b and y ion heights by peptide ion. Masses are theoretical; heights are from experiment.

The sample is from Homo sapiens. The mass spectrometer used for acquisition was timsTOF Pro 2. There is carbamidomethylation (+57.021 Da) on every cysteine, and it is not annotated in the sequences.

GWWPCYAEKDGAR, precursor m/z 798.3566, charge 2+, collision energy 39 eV
244.108	51.1 b2+
303.178	65.9 y3+
418.204	62.5 y4+
430.187	27.3 b3+
546.299	37.5 y5+
675.342	40.9 y6+
746.379	25.0 y7+
850.334	33.0 b6+
909.442	33.0 y8+
921.371	69.3 b7+
1069.473	11.4 y9+
1166.526	100.0 y10+
1293.536	26.1 b10+
1352.605	28.4 y11+

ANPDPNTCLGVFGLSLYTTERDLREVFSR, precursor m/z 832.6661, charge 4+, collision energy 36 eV
398.167	38.8 b4+
453.761	100.0 y7++
906.516	33.0 y7+
1021.537	26.2 y17++
1095.071	52.4 y18++
1173.116	10.7 y20++

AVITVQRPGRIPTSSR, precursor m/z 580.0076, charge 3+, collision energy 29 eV
485.775	87.8 y9++
539.828	60.8 b10++
547.283	70.3 y5+
677.389	54.1 y12++
727.913	100.0 y13++
768.473	18.9 b7+
782.452	41.9 b15++

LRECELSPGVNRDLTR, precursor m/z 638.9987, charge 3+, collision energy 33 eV
330.693	37.6 y5++
387.714	83.9 y6++
389.251	80.7 y3+
399.235	10.8 b3+
401.200	26.9 b6++
444.716	50.5 b7++
504.278	64.5 y4+
514.286	81.7 y9++
557.802	10.8 y10++
559.266	77.4 b4+
571.287	34.4 b10++
614.344	100.0 y11++
678.865	16.1 y12++
688.308	89.3 b5+
706.359	47.3 b12++
763.873	91.4 b13++
801.392	24.7 b6+
820.415	46.2 b14++
823.402	74.2 y14++
888.424	10.8 b7+
930.512	38.7 y8+
1027.564	24.7 y9+

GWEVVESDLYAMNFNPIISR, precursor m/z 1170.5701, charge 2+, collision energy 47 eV
244.108	27.3 b2+
262.151	15.9 y2+
373.151	61.4 b3+
375.235	43.2 y3+
472.219	28.4 b4+
571.287	54.5 b5+
585.372	89.8 y5+
699.415	67.0 y6+
700.330	84.1 b6+
787.362	47.7 b7+
846.483	53.4 y7+
902.389	11.4 b8+
960.526	26.1 y8+
1015.473	31.8 b9+
1091.567	27.3 y9+
1162.604	56.8 y10+
1178.536	100.0 b10+
1249.573	44.3 b11+
1325.667	55.7 y11+
1438.751	11.4 y12+
1494.657	50.0 b13+
1553.778	12.5 y13+
1640.810	43.2 y14+

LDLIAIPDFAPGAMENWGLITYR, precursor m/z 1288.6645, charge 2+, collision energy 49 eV
342.202	23.2 b3+
439.230	22.3 y3+
455.286	55.4 b4+
526.324	100.0 b5+
552.314	19.6 y4+
639.408	66.9 b6+
908.499	10.7 y7+
1069.593	21.4 b10+
1151.584	38.4 y9+
1294.704	19.6 b13+
1410.683	9.8 y12+
1507.736	23.2 y13+
1578.773	8.9 y14+

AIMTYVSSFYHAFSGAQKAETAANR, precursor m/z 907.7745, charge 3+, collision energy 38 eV
316.169	60.9 b3+
360.199	13.0 y3+
417.217	10.9 b4+
431.236	22.8 y4+
494.762	10.9 y9++
530.281	51.1 y10++
532.284	22.8 y5+
558.791	60.9 y11++
580.280	64.1 b5+
602.307	42.4 y12++
661.326	22.8 y6+
675.842	47.8 y13++
679.348	10.9 b6+
711.360	100.0 y14++
732.363	63.0 y7+
779.890	12.0 y15++
861.421	58.7 y16++
934.956	34.8 y17++
978.472	52.2 y18++
988.517	28.3 y9+
1021.988	73.9 y19++
1071.522	72.8 y20++
1116.576	34.8 y11+
1153.053	13.0 y21++
1203.577	10.9 y22++
1203.608	28.3 y12+
1269.098	13.0 y23++
1325.640	23.9 y24++